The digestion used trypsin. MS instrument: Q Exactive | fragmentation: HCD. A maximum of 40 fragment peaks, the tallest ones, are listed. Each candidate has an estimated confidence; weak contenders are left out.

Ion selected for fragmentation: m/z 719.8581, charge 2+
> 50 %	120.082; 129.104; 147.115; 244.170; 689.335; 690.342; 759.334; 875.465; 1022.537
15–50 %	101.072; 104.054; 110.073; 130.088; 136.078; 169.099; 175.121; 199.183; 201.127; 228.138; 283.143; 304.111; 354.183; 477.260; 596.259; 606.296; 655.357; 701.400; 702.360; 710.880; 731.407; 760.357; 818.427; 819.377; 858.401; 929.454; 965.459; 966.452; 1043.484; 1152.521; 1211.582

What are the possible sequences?
LNPANAVYFC(cam)NR (0.99)

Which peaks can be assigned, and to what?
175.12 is y1; 596.26 is y4; 759.33 is y5; 858.40 is y6; 929.45 is y7; 1043.48 is y8; 1211.58 is y10; 606.30 is y10 2+; 228.14 is b2; 283.14 is int NPA; 354.18 is int PANA; 120.08 is F immonium; 136.08 is Y immonium

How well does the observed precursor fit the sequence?
The theoretical m/z is 719.8484, which gives an error of +13.4 ppm.